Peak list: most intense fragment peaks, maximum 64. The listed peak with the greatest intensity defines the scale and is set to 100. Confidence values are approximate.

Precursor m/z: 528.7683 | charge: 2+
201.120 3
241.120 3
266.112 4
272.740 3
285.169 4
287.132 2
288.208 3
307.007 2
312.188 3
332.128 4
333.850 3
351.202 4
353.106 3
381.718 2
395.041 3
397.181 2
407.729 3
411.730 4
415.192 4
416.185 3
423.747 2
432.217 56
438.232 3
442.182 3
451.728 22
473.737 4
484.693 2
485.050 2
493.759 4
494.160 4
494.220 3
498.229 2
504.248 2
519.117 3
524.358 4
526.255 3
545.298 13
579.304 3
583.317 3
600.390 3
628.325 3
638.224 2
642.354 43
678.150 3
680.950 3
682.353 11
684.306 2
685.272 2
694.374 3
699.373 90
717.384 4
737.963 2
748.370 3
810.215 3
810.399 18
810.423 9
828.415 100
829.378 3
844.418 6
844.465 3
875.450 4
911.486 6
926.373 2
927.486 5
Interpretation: EVEGPLGAER, probability 99%
Chemical formula: C44H73N13O17 | Mass error: -2.5 ppm | Bonds covered: 6 of 9 | Source protein: Paralemmin 3 (PALM3, A0A3Q1LZW1) | Position in protein: 474-483 | Neutral mass: 1055.522 Da
Peak labels: y8 = 828.415 | y7 = 699.373 | y4 = 432.217 | y6 = 642.354 | y8-H2O = 810.399 | y5 = 545.298 | y7-NH3 = 682.353 | y9 = 927.486 | y4-NH3 = 415.192 | a2 = 201.120 | b5-H2O = 494.220 | y2-NH3 = 287.132

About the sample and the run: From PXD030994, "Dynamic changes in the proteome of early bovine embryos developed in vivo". The sample comes from Bos taurus. Embryo pools lysed, reduced, alkylated and Trypsin/LysC digested with PreOmics iST kit; one embryo-equivalent (~300 ng) on Aurora C18 nanoLC column, 120 min gradient, timsTOF Pro DDA-PASEF; spectral counting quantification. Sample details: strain: Holstein (donor dams); material: pooled embryos; setting: developed in vivo; time: 8-12 cell stage. The digesting enzyme was trypsin. Instrument: timsTOF Pro.